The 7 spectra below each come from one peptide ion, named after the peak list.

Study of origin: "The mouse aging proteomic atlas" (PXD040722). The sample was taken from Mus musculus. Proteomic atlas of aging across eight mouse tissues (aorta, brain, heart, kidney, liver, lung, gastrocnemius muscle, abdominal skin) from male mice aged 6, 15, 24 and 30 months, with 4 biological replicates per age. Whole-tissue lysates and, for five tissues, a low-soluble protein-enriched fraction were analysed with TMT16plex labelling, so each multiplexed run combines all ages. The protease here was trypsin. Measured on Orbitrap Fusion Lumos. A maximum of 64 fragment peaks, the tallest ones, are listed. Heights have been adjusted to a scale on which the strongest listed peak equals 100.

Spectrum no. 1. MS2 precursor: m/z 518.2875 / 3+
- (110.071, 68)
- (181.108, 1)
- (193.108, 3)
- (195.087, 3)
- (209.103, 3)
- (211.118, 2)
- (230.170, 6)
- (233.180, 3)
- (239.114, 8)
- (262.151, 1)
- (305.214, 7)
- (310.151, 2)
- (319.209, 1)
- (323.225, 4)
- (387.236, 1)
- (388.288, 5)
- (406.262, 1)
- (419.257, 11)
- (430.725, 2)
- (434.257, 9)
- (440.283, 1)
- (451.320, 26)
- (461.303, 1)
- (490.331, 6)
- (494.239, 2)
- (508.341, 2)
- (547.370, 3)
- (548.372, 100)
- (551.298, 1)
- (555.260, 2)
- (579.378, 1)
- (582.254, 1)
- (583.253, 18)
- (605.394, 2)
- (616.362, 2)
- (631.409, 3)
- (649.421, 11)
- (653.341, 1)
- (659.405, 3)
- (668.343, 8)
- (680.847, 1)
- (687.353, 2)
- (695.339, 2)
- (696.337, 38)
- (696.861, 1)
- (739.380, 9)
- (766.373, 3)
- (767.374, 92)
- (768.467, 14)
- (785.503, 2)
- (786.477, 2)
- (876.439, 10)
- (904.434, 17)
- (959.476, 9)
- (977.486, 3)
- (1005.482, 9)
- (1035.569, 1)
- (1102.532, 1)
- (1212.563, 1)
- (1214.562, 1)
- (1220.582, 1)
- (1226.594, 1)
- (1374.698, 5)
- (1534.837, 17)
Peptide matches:
1. [+304.2071]-EC[+45.9877]LAHTPK[+304.2071] (high, 90%)
Source protein: Glutathione S-transferase omega-1 (Gsto1, O09131)
Annotated peaks: 548.372 y(2) | 767.374 b(4) | 110.071 immonium H | 696.337 b(3) | 451.320 y(1) | 583.253 b(2) | 904.434 b(5) | 768.467 y(4)-H2O | 649.421 y(3) | 876.439 a(5) | 739.380 a(4) | 1005.482 b(6) | 434.257 b(1) | 668.343 a(3) | 239.114 int HT | 305.214 intact tag | 977.486 a(6) | 631.409 y(3)-H2O | 209.103 int AH | 494.239 b(6)-H2O^2+ | 211.118 int HT-CO | 310.151 int AHT | 555.260 a(2) | 786.477 y(4) | 406.262 a(1) | 181.108 int AH-CO | 551.298 y(7)-H2O^2+ | 1102.532 b(7)

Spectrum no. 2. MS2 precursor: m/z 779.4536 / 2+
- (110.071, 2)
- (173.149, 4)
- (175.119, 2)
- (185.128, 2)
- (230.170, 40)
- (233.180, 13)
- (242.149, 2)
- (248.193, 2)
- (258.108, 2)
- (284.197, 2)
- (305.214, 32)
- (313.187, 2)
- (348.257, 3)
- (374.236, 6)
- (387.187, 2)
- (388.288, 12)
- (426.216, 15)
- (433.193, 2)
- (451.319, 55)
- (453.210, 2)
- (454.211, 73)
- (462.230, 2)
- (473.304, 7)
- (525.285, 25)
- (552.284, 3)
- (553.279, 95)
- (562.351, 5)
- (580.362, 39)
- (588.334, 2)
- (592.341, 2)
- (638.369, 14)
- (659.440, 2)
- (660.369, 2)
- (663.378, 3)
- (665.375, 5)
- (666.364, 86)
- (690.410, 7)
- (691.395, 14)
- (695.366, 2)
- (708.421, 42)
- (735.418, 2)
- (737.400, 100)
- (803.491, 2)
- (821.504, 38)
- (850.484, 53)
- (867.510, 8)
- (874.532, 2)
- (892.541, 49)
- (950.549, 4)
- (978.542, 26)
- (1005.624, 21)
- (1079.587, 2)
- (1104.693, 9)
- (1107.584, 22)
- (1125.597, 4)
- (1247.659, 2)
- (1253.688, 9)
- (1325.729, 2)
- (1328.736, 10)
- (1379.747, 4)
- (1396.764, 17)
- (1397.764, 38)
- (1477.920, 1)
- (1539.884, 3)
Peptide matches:
1. [+304.2071]-C[+45.9877]VIALQEK[+304.2071] (high, 90%)
Source protein: Catenin alpha-1 (Ctnna1, P26231)
Annotated peaks: 737.400 b(4) | 553.279 b(2) | 666.364 b(3) | 454.211 b(1) | 451.319 y(1) | 850.484 b(5) | 892.541 y(5) | 708.421 y(3) | 580.362 y(2) | 821.504 y(4) | 305.214 intact tag | 978.542 b(6) | 525.285 a(2) | 1107.584 b(7) | 1005.624 y(6) | 426.216 a(1) | 691.395 y(3)-NH3 | 638.369 a(3) | 1104.693 y(7) | 690.410 y(3)-H2O | 562.351 y(2)-H2O | 950.549 a(6) | 1079.587 a(7) | 284.197 int VIA | 803.491 y(4)-H2O | 242.149 int LQ | 185.128 int IA | 874.532 y(5)-H2O | 258.108 int QE | 313.187 int ALQ

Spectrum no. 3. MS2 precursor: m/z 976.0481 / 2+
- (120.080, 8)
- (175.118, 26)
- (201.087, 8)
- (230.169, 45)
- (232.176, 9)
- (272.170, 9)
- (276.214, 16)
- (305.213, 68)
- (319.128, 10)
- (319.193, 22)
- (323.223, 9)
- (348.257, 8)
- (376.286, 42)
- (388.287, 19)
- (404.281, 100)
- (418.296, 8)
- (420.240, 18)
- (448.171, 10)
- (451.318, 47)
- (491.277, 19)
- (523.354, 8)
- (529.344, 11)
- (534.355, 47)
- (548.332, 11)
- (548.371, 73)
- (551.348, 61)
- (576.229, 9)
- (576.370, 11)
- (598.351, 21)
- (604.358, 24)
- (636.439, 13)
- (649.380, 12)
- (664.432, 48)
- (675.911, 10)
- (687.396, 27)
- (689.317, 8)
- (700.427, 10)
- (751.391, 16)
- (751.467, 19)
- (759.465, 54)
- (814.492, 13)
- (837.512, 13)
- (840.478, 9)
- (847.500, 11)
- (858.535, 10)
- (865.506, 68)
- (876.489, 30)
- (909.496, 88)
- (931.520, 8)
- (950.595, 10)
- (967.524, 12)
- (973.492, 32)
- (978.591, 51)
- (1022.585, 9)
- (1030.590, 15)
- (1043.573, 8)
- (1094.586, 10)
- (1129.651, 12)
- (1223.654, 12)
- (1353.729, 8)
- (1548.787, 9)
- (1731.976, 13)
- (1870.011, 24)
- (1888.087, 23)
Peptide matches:
1. [TMTpro]-VFISNIPYDM[Oxidation]K[TMTpro] (very high, 99%)
Precursor mass error: +1.8 ppm; Explained intensity: 54%; Bonds covered: 8 of 10; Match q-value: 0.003; Source protein: Myelin expression factor 2 (Myef2, Q8C854); Residues whose order the peaks leave open: P7-D9
Annotated peaks: 404.281 b(1) | 909.496 y(5)-CH4SO | 865.506 b(5) | 305.213 intact tag | 551.348 b(2) | 978.591 b(6) | 664.432 b(3) | 451.318 y(1) | 534.355 y(2)-CH4SO | 376.286 a(1) | 973.492 y(5) | 598.351 y(2) | 751.467 b(4) | 636.439 a(3) | 837.512 a(5) | 967.524 parent-NH3^2+ | 649.380 y(3)-CH4SO | 1223.654 y(8)-CH4SO | 847.500 b(5)-H2O | 950.595 a(6) | 1022.585 y(6)-CH4SO | 1353.729 b(9) | 120.080 immonium F | 523.354 a(2)

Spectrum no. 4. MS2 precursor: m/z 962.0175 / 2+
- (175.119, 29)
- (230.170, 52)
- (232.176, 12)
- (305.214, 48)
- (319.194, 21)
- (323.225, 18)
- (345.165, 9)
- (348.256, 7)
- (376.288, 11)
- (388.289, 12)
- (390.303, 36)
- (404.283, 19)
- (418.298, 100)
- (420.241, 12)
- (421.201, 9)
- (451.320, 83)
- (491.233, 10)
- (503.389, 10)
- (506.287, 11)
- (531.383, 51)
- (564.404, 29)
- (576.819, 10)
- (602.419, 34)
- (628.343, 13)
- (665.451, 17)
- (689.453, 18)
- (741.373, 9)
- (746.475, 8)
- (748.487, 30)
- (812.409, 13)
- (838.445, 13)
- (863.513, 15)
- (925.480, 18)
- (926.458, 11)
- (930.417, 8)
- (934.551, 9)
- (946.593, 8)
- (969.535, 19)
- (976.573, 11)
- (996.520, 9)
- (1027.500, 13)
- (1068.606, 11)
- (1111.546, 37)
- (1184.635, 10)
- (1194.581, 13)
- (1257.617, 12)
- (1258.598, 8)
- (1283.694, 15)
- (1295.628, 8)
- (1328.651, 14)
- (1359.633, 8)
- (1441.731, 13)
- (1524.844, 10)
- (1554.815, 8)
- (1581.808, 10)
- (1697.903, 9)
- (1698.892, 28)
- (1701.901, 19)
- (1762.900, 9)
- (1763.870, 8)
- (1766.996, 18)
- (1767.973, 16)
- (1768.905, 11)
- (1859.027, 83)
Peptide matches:
1. [+304.2071]-LLASC[+45.9877]SADM[+15.9949]TIK[+304.2071] (high, 90%)
Source protein: Platelet-activating factor acetylhydrolase IB subunit beta (Pafah1b1, P63005)
Annotated peaks: 418.298 b(1) | 451.320 y(1) | 531.383 b(2) | 305.214 intact tag | 1111.546 b(8) | 390.303 a(1) | 602.419 b(3) | 748.487 y(4)-CH4SO | 564.404 y(2) | 925.480 b(6) | 689.453 b(4) | 665.451 y(3) | 863.513 y(5)-CH4SO | 1328.651 y(10)-CH4SO | 1441.731 y(11)-CH4SO | 1194.581 b(9)-CH4SO | 838.445 b(5) | 1257.617 y(9)-CH4SO | 503.389 a(2) | 996.520 b(7) | 934.551 y(6)-CH4SO | 1295.628 b(10)-CH4SO | 1359.633 b(10)

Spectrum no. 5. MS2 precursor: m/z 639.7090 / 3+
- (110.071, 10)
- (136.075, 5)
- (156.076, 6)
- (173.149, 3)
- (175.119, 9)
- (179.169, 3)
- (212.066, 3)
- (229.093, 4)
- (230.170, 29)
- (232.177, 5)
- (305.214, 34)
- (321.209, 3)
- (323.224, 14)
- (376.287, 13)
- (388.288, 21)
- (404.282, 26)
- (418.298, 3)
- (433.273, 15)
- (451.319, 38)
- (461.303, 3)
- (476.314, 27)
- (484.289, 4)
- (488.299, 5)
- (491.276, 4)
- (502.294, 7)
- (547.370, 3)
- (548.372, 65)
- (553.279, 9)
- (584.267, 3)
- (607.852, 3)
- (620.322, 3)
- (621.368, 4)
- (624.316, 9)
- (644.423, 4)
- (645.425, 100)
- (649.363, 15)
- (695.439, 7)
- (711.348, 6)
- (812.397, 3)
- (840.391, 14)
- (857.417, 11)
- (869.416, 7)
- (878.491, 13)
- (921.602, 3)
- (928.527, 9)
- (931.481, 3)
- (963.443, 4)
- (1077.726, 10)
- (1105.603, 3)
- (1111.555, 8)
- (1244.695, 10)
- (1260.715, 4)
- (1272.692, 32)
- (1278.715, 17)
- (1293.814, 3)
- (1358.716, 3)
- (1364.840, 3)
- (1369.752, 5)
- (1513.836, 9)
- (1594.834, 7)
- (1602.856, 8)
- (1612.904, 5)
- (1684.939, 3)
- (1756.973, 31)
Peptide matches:
1. [+304.2071]-VC[+45.9877]ASEK[+304.2071]PPK[+304.2071] (high, 90%)
Source protein: Ubiquitin carboxyl-terminal hydrolase 5 (Usp5, P56399)
Annotated peaks: 645.425 y(3) | 548.372 y(2) | 451.319 y(1) | 305.214 intact tag | 1272.692 b(6) | 404.282 b(1) | 840.391 b(5) | 376.287 a(1) | 1077.726 y(4) | 1244.695 a(6) | 1513.836 y(8) | 624.316 b(3) | 553.279 b(2) | 711.348 b(4) | 1369.752 b(7) | 812.397 a(5) | 1364.840 y(7)

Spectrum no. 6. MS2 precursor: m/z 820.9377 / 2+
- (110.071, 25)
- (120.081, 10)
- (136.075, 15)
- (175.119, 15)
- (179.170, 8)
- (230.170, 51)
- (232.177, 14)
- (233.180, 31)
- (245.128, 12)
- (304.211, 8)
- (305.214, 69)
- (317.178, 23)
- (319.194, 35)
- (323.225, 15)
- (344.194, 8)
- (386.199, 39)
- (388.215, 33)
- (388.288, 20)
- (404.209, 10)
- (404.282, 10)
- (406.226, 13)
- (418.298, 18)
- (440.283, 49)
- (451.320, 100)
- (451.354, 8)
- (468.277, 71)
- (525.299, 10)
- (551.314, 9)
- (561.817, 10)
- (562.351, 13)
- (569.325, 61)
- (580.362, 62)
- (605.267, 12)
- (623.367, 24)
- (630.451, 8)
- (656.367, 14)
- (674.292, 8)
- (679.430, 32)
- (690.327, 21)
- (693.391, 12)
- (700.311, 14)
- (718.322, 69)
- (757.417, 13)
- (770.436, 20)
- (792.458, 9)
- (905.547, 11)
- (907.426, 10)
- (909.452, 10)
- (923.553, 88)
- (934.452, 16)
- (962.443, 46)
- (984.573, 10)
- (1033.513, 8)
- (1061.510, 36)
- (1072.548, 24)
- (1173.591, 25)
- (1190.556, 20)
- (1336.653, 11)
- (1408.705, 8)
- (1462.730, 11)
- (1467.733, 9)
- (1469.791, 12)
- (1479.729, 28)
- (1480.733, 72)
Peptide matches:
1. [+304.2071]-YTC[+45.9877]PFVEK[+304.2071] (high, 90%)
Source protein: Membrane-associated phosphatidylinositol transfer protein 1 (Pitpnm1, O35954)
Annotated peaks: 451.320 y(1) | 923.553 y(5) | 468.277 b(1) | 718.322 b(3) | 305.214 intact tag | 580.362 y(2) | 569.325 b(2) | 440.283 a(1) | 962.443 b(5) | 1061.510 b(6) | 679.430 y(3) | 1173.591 y(7) | 1072.548 y(6) | 690.327 a(3) | 1190.556 b(7) | 934.452 a(5) | 136.075 immonium Y | 700.311 b(3)-H2O | 562.351 y(2)-H2O | 245.128 int PF | 905.547 y(5)-H2O | 120.081 immonium F | 551.314 b(2)-H2O | 1033.513 a(6) | 344.194 int PFV

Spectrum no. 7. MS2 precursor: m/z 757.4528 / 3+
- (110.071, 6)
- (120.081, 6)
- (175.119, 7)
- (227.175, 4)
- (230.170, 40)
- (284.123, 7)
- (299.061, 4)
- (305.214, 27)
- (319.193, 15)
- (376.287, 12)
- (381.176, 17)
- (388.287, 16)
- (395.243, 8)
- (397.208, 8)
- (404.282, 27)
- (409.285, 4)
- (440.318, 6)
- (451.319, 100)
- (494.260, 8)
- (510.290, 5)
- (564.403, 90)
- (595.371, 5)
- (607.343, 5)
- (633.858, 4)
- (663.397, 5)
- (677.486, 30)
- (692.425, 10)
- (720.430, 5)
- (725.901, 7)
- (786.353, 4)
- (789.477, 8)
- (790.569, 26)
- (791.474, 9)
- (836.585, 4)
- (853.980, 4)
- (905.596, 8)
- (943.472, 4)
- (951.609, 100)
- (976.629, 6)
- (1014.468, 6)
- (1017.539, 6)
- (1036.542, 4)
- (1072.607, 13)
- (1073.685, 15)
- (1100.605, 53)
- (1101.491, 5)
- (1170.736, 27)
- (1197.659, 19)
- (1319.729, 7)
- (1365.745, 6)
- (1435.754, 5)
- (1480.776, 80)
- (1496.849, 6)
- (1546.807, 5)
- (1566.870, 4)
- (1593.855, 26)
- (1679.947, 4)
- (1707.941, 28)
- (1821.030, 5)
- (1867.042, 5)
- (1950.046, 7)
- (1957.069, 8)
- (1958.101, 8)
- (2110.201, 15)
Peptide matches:
1. [+304.2071]-VK[+304.2071]DC[+45.9877]PPADLIIK[+304.2071] (high, 90%)
Source protein: Glutathione S-transferase theta-1 (Gstt1, Q64471)
Annotated peaks: 451.319 y(1) | 951.609 b(3) | 564.403 y(2) | 1480.776 b(8) | 1100.605 b(4) | 677.486 y(3) | 1170.736 y(8) | 305.214 intact tag | 404.282 b(1) | 790.569 y(4) | 1593.855 b(9) | 1197.659 b(5) | 381.176 int PPAD | 1073.685 y(7) | 1072.607 a(4) | 376.287 a(1) | 905.596 y(5) | 494.260 int PPADL | 397.208 int PADL | 284.123 int PAD | 1319.729 y(9) | 976.629 y(6) | 1365.745 b(7) | 607.343 int PPADLI | 510.290 int PADLI | 853.980 b(10)^2+ | 836.585 b(2) | 227.175 int LI